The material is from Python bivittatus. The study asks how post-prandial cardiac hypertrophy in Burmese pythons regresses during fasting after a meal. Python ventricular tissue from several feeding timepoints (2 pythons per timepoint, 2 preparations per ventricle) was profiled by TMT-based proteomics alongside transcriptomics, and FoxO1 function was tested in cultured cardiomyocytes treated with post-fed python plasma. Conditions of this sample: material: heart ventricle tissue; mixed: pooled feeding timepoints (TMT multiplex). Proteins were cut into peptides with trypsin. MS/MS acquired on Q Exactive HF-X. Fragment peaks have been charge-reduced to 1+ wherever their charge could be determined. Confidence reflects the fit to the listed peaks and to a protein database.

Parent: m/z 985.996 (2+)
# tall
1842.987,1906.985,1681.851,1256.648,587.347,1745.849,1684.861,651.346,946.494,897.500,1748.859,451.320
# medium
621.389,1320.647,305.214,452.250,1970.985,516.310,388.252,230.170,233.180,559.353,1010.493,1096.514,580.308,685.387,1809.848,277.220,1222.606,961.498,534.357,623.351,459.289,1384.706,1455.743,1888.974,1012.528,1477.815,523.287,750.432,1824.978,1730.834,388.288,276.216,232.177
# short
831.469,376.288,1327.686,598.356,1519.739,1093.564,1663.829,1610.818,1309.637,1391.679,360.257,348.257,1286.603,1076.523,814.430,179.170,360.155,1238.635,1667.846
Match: [TMTpro]-M[Oxidation]AGAPFDFESM[Oxidation]K[TMTpro], almost certain
Monoisotopic mass: 1969.9775 Da
Backbone bonds with an ion: 10 of 11
Source protein: Rab GDP dissociation inhibitor (GDI1, A0A9F2R8H3)
Protein positions: 424-435
Organism: Python bivittatus
Neutral mass: 1969.977 Da
Residues the ladder does not order: P5-F6
Explained peaks:
305.214 whole tag
451.320 y1
452.250 b1
459.289 b2-CH4SO
516.310 b3-CH4SO
523.287 b2
534.357 y2-CH4SO
580.308 b3
587.347 b4-CH4SO
598.356 y2
621.389 y3-CH4SO
623.351 a4
651.346 b4
685.387 y3
750.432 y4-CH4SO
814.430 y4
831.469 b6-CH4SO
897.500 y5-CH4SO
946.494 b7-CH4SO
961.498 y5
1010.493 b7
1012.528 y6-CH4SO
1076.523 y6
1093.564 b8-CH4SO
1222.606 b9-CH4SO
1256.648 y8-CH4SO
1286.603 b9
1309.637 b10-CH4SO
1320.647 y8
1327.686 y9-CH4SO
1384.706 y10-CH4SO
1391.679 y9
1455.743 y11-CH4SO
1519.739 y11
1970.985 precursor